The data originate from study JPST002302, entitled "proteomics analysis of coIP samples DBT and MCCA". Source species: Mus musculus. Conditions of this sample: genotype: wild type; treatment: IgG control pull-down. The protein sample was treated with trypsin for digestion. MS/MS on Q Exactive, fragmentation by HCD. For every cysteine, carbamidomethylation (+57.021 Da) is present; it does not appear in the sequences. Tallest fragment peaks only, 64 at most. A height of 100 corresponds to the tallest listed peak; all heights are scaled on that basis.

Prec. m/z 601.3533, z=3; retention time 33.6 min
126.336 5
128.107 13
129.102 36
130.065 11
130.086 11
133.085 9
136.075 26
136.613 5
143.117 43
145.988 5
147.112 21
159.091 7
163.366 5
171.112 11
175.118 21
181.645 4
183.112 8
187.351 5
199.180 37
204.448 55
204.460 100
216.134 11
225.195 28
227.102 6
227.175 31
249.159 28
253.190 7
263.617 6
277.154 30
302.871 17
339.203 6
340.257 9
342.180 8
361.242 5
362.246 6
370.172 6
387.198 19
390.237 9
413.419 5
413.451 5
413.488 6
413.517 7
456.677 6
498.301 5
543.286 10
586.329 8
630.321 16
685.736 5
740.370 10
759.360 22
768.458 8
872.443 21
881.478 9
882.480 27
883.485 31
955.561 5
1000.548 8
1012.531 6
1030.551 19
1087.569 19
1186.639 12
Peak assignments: immonium Y at 136.075, y1 at 175.118, a2 at 199.180, b2 at 227.175, b3 at 340.257, y3-17 at 370.172, y3 at 387.198, int LIY at 390.237, y5 at 543.286, y6 at 630.321, y7 at 759.360, y8 at 872.443, y9 at 1000.548, y10 at 1087.569, y11 at 1186.639
Best candidate: LLIYLVSKLESGVPDR (prob. 99%)
PTMs: none; Explained intensity: 28%; Cleavages seen: 11 of 15; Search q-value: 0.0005; From protein: Igk protein (Igk, Q58EU8); Taxon: Mus musculus; Measured neutral mass: 1801.038 Da; Residues whose order the peaks leave open: Y4-L5, G12-V13, P14-D15